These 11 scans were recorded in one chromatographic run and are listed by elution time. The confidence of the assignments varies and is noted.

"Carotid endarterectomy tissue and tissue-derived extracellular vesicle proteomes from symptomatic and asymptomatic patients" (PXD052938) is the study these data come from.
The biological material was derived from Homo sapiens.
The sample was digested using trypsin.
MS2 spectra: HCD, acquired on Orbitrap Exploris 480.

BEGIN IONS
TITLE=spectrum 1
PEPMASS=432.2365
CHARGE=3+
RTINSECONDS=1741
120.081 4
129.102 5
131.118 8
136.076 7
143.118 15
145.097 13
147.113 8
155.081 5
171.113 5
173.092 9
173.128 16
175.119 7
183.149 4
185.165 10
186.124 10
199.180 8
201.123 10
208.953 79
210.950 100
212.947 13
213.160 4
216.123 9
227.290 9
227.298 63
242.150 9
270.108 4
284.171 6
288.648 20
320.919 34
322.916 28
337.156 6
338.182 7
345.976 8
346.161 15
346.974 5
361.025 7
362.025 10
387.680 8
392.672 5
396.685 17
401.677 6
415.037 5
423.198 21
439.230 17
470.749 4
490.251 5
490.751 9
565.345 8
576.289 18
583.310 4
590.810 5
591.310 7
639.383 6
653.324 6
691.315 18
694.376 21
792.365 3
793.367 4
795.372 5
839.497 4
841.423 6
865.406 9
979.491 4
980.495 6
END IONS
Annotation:
m/z 175.119: y1+
m/z 338.182: y2+
m/z 439.230: y3+
m/z 980.495: y8+
m/z 490.751: y8++
m/z 590.810: y10++
m/z 201.123: b2+
m/z 173.128: a2+
m/z 136.076: imm. Y
m/z 591.310: y10++ isotope
Possible identities:
1. LSLDIEIATYR selected as M+1 (low, 40%)

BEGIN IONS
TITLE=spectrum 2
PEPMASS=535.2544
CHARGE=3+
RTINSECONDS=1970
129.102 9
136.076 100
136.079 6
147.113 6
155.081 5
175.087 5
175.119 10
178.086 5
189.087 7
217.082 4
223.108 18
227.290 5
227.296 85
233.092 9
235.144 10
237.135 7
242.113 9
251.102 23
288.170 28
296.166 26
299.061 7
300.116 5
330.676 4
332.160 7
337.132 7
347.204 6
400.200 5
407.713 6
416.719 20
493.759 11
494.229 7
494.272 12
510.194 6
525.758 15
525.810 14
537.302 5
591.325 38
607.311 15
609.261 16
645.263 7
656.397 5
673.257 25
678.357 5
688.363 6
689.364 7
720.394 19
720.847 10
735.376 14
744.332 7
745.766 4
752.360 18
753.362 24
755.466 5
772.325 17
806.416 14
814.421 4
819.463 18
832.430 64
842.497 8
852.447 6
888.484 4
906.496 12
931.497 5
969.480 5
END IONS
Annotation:
m/z 175.119: y1+
m/z 347.204: y3+
m/z 494.272: y4+
m/z 591.325: y5+
m/z 296.166: y5++
m/z 678.357: y6+
m/z 735.376: y7+
m/z 832.430: y8+
m/z 416.719: y8++
m/z 931.497: y9+
m/z 720.847: y13++
m/z 673.257: b5+
m/z 337.132: b5++
m/z 772.325: b6+
m/z 330.676: y6-H2O++
m/z 814.421: y8-H2O+
m/z 407.713: y8-H2O++
m/z 251.102: a2+
m/z 645.263: a5+
m/z 744.332: a6+
m/z 155.081: int PG
m/z 237.135: int HV
m/z 242.113: int PGS
m/z 332.160: int SPF
m/z 510.194: int N[+0.9840]EQH
m/z 136.076: imm. Y
Possible identities:
1. YN[+0.9840]EQHVPGSPFTAR (fairly high, 90%)
2. YNEQ[+0.9840]HVPGSPFTAR (very low, 10%)
Positional isomers that this scan does not fully resolve.

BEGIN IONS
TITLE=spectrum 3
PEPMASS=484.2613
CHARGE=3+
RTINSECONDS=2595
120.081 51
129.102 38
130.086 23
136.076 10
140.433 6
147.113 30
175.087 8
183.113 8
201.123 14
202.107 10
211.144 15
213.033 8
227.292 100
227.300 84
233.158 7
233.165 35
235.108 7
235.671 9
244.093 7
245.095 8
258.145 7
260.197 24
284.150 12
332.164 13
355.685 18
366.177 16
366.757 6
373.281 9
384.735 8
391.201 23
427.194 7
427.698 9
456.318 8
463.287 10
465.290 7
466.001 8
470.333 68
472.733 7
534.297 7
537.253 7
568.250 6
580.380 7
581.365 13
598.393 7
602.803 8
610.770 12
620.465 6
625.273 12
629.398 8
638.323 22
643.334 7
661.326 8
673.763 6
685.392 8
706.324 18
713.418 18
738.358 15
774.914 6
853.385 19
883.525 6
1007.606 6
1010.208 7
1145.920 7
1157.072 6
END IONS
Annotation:
m/z 147.113: y1+
m/z 260.197: y2+
m/z 373.281: y3+
m/z 470.333: y4+
m/z 235.671: y4++
m/z 598.393: y5+
m/z 713.418: y6+
m/z 883.525: y8+
m/z 366.177: b3+
m/z 568.250: b4+
m/z 625.273: b5+
m/z 738.358: b6+
m/z 853.385: b7+
m/z 427.194: b7++
m/z 129.102: y1-H2O+
m/z 130.086: y1-NH3+
m/z 581.365: y5-NH3+
m/z 534.297: y9-H2O++
m/z 201.123: a2+
Possible identities:
1. VEHW[+15.9949]GLDQPLLK (medium, 75%)

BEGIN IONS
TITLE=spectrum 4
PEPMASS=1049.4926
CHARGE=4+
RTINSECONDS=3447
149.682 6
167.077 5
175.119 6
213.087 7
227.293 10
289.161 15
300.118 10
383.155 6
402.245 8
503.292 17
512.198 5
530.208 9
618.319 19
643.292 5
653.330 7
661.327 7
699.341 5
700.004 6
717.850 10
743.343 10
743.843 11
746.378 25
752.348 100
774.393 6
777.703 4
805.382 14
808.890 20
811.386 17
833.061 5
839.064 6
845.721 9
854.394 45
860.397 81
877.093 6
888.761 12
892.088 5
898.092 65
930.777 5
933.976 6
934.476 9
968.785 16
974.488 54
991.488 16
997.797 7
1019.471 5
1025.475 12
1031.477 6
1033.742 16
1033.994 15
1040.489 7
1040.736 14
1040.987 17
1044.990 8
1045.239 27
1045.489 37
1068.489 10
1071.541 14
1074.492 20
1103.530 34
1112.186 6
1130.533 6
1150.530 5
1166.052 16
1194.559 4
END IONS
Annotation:
m/z 175.119: y1+
m/z 289.161: y2+
m/z 402.245: y3+
m/z 503.292: y4+
m/z 618.319: y5+
m/z 746.378: y6+
m/z 974.488: y8+
m/z 1103.530: y9+
m/z 752.348: y13++
m/z 808.890: y14++
m/z 699.341: b6+
m/z 1071.541: b10+
m/z 653.330: b12++
m/z 717.850: b13++
m/z 774.393: b14++
m/z 933.976: b16++
m/z 991.488: b17++
m/z 661.327: b17+++
m/z 1130.533: b19++
m/z 1166.052: b20++
m/z 777.703: b20+++
m/z 811.386: b21+++
m/z 860.397: b22+++
m/z 898.092: b23+++
m/z 968.785: b25+++
m/z 997.797: b26+++
m/z 1031.477: b27+++
m/z 1074.492: b28+++
m/z 1112.186: b29+++
m/z 1150.530: b30+++
m/z 743.343: y13-H2O++
m/z 1040.489: b18-NH3++
m/z 1044.990: prec-H2O++++
m/z 1045.239: prec-NH3++++
m/z 213.087: int PD
m/z 300.118: int PDS
m/z 530.208: int PDSTE
m/z 643.292: int PDSTEI
m/z 743.843: y13-H2O++ isotope
m/z 934.476: b16++ isotope
m/z 1045.489: prec-NH3++++ isotope
Possible identities:
1. EQGLRDIASTPHELYRN[+0.9840]DYATM[+15.9949]LPDSTEIDQDTINR (fairly high, 85%)

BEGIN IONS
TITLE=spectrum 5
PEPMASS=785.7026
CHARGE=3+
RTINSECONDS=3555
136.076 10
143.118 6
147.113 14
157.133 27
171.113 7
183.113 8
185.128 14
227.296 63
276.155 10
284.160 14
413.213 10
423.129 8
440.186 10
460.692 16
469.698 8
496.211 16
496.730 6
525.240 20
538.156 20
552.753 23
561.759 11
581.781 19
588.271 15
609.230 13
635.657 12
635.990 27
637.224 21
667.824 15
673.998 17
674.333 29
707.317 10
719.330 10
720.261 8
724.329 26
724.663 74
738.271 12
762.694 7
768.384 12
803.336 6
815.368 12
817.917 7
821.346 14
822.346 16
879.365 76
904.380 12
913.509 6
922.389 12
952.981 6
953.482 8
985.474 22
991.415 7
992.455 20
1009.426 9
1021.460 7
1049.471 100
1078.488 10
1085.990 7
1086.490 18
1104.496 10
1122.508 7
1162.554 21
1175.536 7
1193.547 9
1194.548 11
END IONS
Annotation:
m/z 147.113: y1+
m/z 276.155: y2+
m/z 413.213: y3+
m/z 707.317: y5+
m/z 822.346: y6+
m/z 879.365: y7+
m/z 440.186: y7++
m/z 992.455: y8+
m/z 496.730: y8++
m/z 1049.471: y9+
m/z 525.240: y9++
m/z 1162.554: y10+
m/z 581.781: y10++
m/z 667.824: y12++
m/z 952.981: y17++
m/z 673.998: y18+++
m/z 1085.990: y19++
m/z 724.329: y19+++
m/z 185.128: b2+
m/z 821.346: b7+
m/z 922.389: b8+
m/z 1021.460: b9+
m/z 1122.508: b10+
m/z 561.759: b10++
m/z 1193.547: b11+
m/z 815.368: y7-CH4SO+
m/z 985.474: y9-CH4SO+
m/z 803.336: b7-H2O+
m/z 904.380: b8-H2O+
m/z 1104.496: b10-H2O+
m/z 552.753: b10-H2O++
m/z 1175.536: b11-H2O+
m/z 588.271: b11-H2O++
m/z 157.133: a2+
m/z 143.118: int IG-CO
m/z 171.113: int IG
m/z 423.129: int C[+47.9847]DR
m/z 538.156: int C[+47.9847]DRD
m/z 674.333: y18+++ isotope
m/z 953.482: y17++ isotope
m/z 1194.548: b11+ isotope
Possible identities:
1. ALC[+47.9847]DRDVTVTAIGIGDM[+15.9949]FHEK (fairly high, 85%)

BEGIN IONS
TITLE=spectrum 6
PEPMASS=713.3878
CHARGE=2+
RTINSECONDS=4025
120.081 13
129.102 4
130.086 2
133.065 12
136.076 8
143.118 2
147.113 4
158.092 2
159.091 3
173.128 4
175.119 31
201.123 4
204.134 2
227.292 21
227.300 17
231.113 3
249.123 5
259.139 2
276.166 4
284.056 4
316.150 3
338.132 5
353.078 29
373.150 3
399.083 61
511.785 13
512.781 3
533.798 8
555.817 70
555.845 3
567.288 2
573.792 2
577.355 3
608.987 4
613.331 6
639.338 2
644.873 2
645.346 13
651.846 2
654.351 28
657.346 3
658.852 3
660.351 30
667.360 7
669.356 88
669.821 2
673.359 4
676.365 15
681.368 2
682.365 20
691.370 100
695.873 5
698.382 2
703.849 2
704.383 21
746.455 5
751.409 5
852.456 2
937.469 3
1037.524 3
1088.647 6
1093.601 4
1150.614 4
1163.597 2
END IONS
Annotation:
m/z 175.119: y1+
m/z 276.166: y2+
m/z 746.455: y6+
m/z 1088.647: y10+
m/z 613.331: y11++
m/z 201.123: b2+
m/z 338.132: b3+
m/z 1037.524: b10+
m/z 1150.614: b11+
m/z 158.092: y1-NH3+
m/z 259.139: y2-NH3+
m/z 173.128: a2+
m/z 704.383: prec-H2O++
m/z 120.081: imm. F
Possible identities:
1. LSDAGITPLFLTR plus a sodium ion in place of a proton (+21.982 Da), site not determined (low, 40%)

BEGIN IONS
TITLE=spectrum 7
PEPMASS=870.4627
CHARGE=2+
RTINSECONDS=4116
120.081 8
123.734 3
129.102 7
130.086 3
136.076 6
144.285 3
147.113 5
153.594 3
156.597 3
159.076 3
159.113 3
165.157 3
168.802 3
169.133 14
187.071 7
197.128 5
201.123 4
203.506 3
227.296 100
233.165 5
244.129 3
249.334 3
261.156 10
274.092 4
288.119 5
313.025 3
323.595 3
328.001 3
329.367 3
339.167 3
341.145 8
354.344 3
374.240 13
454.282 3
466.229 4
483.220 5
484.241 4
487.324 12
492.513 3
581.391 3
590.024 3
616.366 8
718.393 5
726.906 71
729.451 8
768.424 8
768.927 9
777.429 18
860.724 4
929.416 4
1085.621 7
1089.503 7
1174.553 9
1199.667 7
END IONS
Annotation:
m/z 147.113: y1+
m/z 261.156: y2+
m/z 374.240: y3+
m/z 487.324: y4+
m/z 616.366: y5+
m/z 729.451: y6+
m/z 1085.621: y9+
m/z 1199.667: y10+
m/z 726.906: y13++
m/z 777.429: y14++
m/z 187.071: b2+
m/z 288.119: b3+
m/z 484.241: b5+
m/z 129.102: y1-H2O+
m/z 130.086: y1-NH3+
m/z 244.129: y2-NH3+
m/z 718.393: y13-NH3++
m/z 768.424: y14-H2O++
m/z 466.229: b5-H2O+
m/z 159.076: a2+
m/z 169.133: int PV-CO
m/z 197.128: int PV
m/z 483.220: int PVGND
m/z 768.927: y14-H2O++ isotope
Possible identities:
1. ADTPVGNDQLLEILNK (high, 99%)

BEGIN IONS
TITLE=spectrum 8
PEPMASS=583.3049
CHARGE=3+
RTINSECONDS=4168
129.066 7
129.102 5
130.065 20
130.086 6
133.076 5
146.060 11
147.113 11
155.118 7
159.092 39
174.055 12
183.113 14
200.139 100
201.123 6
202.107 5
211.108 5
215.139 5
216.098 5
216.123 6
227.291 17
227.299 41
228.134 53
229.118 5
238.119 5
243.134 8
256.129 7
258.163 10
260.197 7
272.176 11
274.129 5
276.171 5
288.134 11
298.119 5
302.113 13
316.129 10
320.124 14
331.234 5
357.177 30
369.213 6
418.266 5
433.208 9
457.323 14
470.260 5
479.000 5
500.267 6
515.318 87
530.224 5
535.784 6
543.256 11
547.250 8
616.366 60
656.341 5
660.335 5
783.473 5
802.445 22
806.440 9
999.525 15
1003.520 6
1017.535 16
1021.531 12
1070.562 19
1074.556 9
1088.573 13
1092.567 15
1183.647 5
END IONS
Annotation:
m/z 147.113: y1+
m/z 260.197: y2+
m/z 331.234: y3+
m/z 418.266: y4+
m/z 515.318: y5+
m/z 258.163: y5++
m/z 616.366: y6+
m/z 802.445: y7+
m/z 1017.535: y10+
m/z 1088.573: y11+
m/z 228.134: b2+
m/z 357.177: b3+
m/z 547.250: b4+
m/z 660.335: b5+
m/z 129.102: y1-H2O+
m/z 130.086: y1-NH3+
m/z 201.123: y4-NH3++
m/z 999.525: y10-H2O+
m/z 500.267: y10-H2O++
m/z 1070.562: y11-H2O+
m/z 535.784: y11-H2O++
m/z 1183.647: y12-H2O+
m/z 211.108: b2-NH3+
m/z 530.224: b4-NH3+
m/z 200.139: a2+
m/z 129.066: int AG
m/z 215.139: int LE-CO
m/z 216.098: int GGT
m/z 238.119: int PSA-H2O
m/z 243.134: int LE
m/z 256.129: int PSA
m/z 288.134: int TW
m/z 302.113: int EW[+3.9949]-H2O
m/z 320.124: int EW[+3.9949]
m/z 369.213: int PSAL
m/z 433.208: int LEW[+3.9949]
m/z 159.092: imm. W
Possible identities:
1. NLEW[+3.9949]IAGGTWTPSALK (fairly high, 90%)

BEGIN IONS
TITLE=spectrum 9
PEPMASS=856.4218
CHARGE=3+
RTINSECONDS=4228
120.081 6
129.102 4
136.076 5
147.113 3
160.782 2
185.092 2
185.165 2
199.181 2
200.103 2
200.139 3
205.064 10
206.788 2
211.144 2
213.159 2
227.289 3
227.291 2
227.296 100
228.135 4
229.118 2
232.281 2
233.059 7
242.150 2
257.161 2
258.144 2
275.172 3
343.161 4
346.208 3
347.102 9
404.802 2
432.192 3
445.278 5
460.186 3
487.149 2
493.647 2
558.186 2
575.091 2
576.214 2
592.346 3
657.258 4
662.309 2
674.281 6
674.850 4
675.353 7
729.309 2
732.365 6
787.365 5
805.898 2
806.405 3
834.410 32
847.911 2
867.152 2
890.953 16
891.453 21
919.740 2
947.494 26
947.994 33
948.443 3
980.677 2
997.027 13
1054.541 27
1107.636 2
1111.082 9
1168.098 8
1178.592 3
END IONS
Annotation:
m/z 147.113: y1+
m/z 275.172: y2+
m/z 346.208: y3+
m/z 445.278: y4+
m/z 592.346: y5+
m/z 674.850: y12++
m/z 732.365: y13++
m/z 805.898: y14++
m/z 834.410: y15++
m/z 890.953: y16++
m/z 947.494: y17++
m/z 997.027: y18++
m/z 1054.541: y19++
m/z 1111.082: y20++
m/z 347.102: b3+
m/z 460.186: b4+
m/z 674.281: b6+
m/z 787.365: b7+
m/z 129.102: y1-H2O+
m/z 257.161: y2-H2O+
m/z 258.144: y2-NH3+
m/z 558.186: b5-NH3+
m/z 657.258: b6-NH3+
m/z 432.192: a4+
m/z 185.165: int VI-CO
m/z 200.103: int AQ
m/z 213.159: int VI
m/z 229.118: int N[+0.9840]L
m/z 120.081: imm. F
m/z 675.353: y12++ isotope
m/z 806.405: y14++ isotope
m/z 891.453: y16++ isotope
m/z 947.994: y17++ isotope
Possible identities:
1. AC[+57.0215]N[+0.9840]LDVILGFDGSRDQNVFVAQK (very low, 25%)

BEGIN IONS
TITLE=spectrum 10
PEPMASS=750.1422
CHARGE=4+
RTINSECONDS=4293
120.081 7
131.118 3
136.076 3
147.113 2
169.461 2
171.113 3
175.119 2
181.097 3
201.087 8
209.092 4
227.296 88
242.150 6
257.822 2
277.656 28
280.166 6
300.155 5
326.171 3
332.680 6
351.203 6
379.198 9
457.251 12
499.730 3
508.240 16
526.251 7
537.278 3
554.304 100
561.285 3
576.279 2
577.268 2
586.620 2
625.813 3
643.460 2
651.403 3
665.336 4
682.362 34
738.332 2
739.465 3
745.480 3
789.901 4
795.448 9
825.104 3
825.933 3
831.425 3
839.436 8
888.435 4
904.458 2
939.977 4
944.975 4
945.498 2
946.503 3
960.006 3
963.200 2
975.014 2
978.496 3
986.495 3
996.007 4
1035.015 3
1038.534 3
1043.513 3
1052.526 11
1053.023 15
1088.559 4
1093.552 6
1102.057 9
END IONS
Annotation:
m/z 175.119: y1+
m/z 457.251: y4+
m/z 554.304: y5+
m/z 277.656: y5++
m/z 682.362: y6+
m/z 795.448: y7+
m/z 326.171: b3+
m/z 526.251: b5+
m/z 738.332: b7+
m/z 888.435: b17++
m/z 944.975: b18++
m/z 1052.526: b20++
m/z 1102.057: b21++
m/z 537.278: y5-NH3+
m/z 665.336: y6-NH3+
m/z 209.092: b2-H2O+
m/z 379.198: b4-H2O+
m/z 508.240: b5-H2O+
m/z 986.495: b19-H2O++
m/z 1043.513: b20-H2O++
m/z 1093.552: b21-NH3++
m/z 171.113: int VA
m/z 201.087: int AE
m/z 242.150: int LQ
m/z 300.155: int VAE
m/z 1053.023: b20++ isotope
Possible identities:
1. EPVAEPDIM[+15.9949]ATNGVVHVITNVLQPPANR (fairly high, 90%)

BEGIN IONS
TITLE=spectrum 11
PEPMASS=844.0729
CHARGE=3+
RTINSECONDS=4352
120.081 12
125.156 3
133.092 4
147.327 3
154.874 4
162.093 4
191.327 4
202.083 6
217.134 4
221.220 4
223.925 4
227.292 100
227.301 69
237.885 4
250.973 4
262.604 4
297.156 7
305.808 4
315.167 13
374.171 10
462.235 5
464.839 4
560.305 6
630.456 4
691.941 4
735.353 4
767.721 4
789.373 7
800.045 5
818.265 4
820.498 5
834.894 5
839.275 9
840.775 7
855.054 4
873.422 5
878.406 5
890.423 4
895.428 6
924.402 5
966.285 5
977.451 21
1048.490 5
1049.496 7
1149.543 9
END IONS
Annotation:
m/z 560.305: y5+
m/z 789.373: y7+
m/z 890.423: y8+
m/z 977.451: y9+
m/z 1048.490: y10+
m/z 1149.543: y11+
m/z 202.083: b2+
m/z 315.167: b3+
m/z 462.235: b4+
m/z 895.428: b8+
m/z 873.422: y16-H2O++
m/z 297.156: b3-H2O+
m/z 878.406: b8-NH3+
m/z 374.171: int PFE
m/z 120.081: imm. F
m/z 1049.496: y10+ isotope
Possible identities:
1. NSLFFSAQPFEITASTNN[+0.9840]EGNLK (low, 55%)
2. NSLFFSAQPFEITASTN[+0.9840]NEGNLK (very low, 30%)
Positional isomers that this scan does not fully resolve.